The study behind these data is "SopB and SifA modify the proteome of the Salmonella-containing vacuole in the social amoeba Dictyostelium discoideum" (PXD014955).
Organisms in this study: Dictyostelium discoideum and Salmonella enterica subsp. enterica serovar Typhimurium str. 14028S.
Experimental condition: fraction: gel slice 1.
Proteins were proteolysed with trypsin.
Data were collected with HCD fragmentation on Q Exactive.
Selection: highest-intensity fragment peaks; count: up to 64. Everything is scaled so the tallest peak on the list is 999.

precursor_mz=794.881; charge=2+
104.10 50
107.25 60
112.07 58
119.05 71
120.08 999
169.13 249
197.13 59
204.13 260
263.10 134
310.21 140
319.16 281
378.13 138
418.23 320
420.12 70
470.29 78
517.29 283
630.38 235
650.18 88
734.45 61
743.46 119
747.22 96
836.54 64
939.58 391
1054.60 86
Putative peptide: C(+39.99)EFDDPVILVVDGK
Certainty: favoured
Precursor neutral mass: 1587.747 Da
Interpreted peaks: 120.08 -> Imm-F; 169.13 -> internal-PV-CO; 197.13 -> internal-PV; 204.13 -> y2; 263.10 -> internal-FD; 310.21 -> internal-PVI; 319.16 -> y3; 378.13 -> internal-FDD; 418.23 -> y4; 420.12 -> b3; 470.29 -> y9²⁺; 517.29 -> y5; 630.38 -> y6; 650.18 -> b5; 743.46 -> y7; 747.22 -> b6; 939.58 -> y9; 1054.60 -> y10